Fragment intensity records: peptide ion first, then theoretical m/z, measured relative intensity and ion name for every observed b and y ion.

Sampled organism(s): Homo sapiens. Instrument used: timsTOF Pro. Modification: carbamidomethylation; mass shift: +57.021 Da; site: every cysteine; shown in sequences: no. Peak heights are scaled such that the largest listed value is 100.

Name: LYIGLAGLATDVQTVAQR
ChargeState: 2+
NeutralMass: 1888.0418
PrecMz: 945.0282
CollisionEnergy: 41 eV
data:
  277.155: 40  # b2
  303.178: 52  # y2
  374.215: 60  # y3
  390.239: 12  # b3
  447.260: 100  # b4
  473.283: 38  # y4
  560.344: 36  # b5
  574.331: 54  # y5
  631.381: 39  # b6
  688.403: 81  # b7
  702.389: 41  # y6
  801.458: 27  # y7
  801.487: 50  # b8
  872.524: 29  # b9
  916.485: 8  # y8
  973.572: 13  # b10
  1017.532: 88  # y9
  1088.569: 49  # y10
  1088.599: 38  # b11
  1187.667: 19  # b12
  1201.654: 27  # y11
  1258.675: 84  # y12
  1315.726: 44  # b13
  1329.712: 47  # y13
  1416.773: 16  # b14
  1442.796: 16  # y14
  1499.818: 14  # y15
  1515.842: 14  # b15
  1612.902: 28  # y16

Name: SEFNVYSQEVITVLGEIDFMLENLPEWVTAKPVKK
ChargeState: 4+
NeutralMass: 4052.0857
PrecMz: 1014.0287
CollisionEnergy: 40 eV
data:
  364.150: 33  # b3
  471.329: 10  # y4
  478.193: 45  # b4
  577.262: 100  # b5
  641.880: 22  # y11(2+)
  740.325: 39  # b6
  819.964: 44  # y14(2+)
  827.357: 22  # b7
  1015.561: 9  # y17(2+)
  1073.074: 22  # y18(2+)
  1084.458: 25  # b9
  1129.616: 34  # y19(2+)
  1183.527: 24  # b10
  1194.138: 21  # y20(2+)
  1222.648: 42  # y21(2+)
  1279.190: 29  # y22(2+)
  1296.611: 11  # b11
  1379.248: 11  # y24(2+)
  1397.658: 25  # b12
  1435.790: 24  # y25(2+)
  1609.811: 36  # b14
  1638.921: 29  # y14

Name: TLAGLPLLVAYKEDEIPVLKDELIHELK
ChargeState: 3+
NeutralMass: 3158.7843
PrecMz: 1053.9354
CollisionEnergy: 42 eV
data:
  286.176: 14  # b3
  343.198: 52  # b4
  456.282: 63  # b5
  526.298: 59  # y4
  553.334: 11  # b6
  773.964: 25  # y13(2+)
  878.571: 32  # b9
  996.536: 25  # y8
  1141.618: 25  # y19(2+)
  1191.152: 48  # y20(2+)
  1352.762: 100  # y23(2+)
  1433.836: 49  # y12
  1473.333: 56  # y26(2+)

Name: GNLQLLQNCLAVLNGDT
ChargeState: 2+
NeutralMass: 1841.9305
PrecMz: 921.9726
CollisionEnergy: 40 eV
data:
  285.156: 58  # b3
  406.157: 59  # y4
  413.214: 73  # b4
  519.241: 100  # y5
  526.298: 28  # b5
  618.309: 74  # y6
  639.382: 53  # b6
  689.346: 42  # y7
  767.441: 82  # b7
  802.430: 13  # y8
  1041.515: 28  # b9
  1076.504: 11  # y10
  1154.599: 22  # b10
  1204.563: 69  # y11
  1225.636: 61  # b11
  1317.647: 27  # y12
  1324.704: 29  # b12
  1437.788: 32  # b13
  1608.853: 13  # b15

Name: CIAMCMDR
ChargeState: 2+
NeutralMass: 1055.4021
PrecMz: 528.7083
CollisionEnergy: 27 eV
data:
  274.122: 32  # b2
  345.159: 35  # b3
  421.186: 18  # y3
  581.217: 47  # y4
  712.258: 88  # y5
  783.295: 100  # y6
  896.379: 6  # y7

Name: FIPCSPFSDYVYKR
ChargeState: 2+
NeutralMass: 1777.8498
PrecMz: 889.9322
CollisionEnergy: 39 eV
data:
  358.213: 49  # b3
  466.277: 51  # y3
  605.275: 40  # b5
  702.328: 60  # b6
  728.409: 48  # y5
  843.436: 62  # y6
  930.468: 62  # y7
  1051.455: 56  # b9
  1077.536: 49  # y8
  1174.589: 66  # y9
  1261.621: 33  # y10
  1476.650: 67  # b12
  1518.705: 100  # y12

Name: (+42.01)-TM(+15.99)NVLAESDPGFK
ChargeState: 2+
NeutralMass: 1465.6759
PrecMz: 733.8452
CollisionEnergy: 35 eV
data:
  294.181: 82  # y2
  650.314: 100  # y6
  963.478: 66  # y9
  1062.547: 18  # y10
  1176.589: 9  # y11